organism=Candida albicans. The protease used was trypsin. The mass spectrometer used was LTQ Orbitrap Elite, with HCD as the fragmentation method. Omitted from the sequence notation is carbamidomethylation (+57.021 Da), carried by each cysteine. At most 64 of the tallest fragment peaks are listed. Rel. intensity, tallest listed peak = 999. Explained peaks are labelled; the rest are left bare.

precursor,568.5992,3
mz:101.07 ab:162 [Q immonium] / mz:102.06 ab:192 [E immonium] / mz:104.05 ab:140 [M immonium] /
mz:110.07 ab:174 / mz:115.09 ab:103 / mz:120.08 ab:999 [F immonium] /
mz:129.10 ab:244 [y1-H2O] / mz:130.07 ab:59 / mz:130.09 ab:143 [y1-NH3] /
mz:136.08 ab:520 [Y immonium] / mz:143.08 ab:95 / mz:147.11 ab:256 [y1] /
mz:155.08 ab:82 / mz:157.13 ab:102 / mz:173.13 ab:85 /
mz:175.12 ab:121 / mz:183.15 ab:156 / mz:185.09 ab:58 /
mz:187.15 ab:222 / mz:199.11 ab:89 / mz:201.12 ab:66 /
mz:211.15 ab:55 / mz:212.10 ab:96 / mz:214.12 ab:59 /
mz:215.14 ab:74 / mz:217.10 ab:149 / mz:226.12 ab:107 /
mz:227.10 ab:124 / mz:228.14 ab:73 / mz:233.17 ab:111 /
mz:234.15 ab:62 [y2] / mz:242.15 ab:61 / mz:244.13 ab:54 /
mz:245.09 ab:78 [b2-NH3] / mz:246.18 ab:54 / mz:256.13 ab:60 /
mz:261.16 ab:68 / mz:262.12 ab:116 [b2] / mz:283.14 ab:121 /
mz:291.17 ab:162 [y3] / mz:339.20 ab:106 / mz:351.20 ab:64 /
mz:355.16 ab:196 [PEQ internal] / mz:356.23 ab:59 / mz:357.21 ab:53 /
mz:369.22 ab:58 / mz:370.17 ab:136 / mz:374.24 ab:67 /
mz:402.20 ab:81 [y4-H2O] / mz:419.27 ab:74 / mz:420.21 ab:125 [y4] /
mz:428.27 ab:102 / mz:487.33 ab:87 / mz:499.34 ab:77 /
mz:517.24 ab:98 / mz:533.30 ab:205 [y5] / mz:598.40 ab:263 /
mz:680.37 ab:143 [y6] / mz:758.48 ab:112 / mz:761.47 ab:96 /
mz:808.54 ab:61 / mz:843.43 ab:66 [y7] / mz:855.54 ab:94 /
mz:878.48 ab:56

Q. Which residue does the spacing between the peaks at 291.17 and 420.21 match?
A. Measured gap 129.04 versus residue mass 129.04: a match to glutamate (E).

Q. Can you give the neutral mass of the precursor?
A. 1702.776 Da, which is the difference m/z − 1.00728 multiplied by 3.

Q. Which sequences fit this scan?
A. FNPEQMNYFLEGSK - 0.99
Apparently also in the isolation window: SPNAFLSEPGTLIQVK (3+, m/z 567.65): 185.09 is b2, 246.18 is y2, 370.17 is b4, 374.24 is y3, 487.33 is y4, 517.24 is b5, 758.48 is y7, 855.54 is y8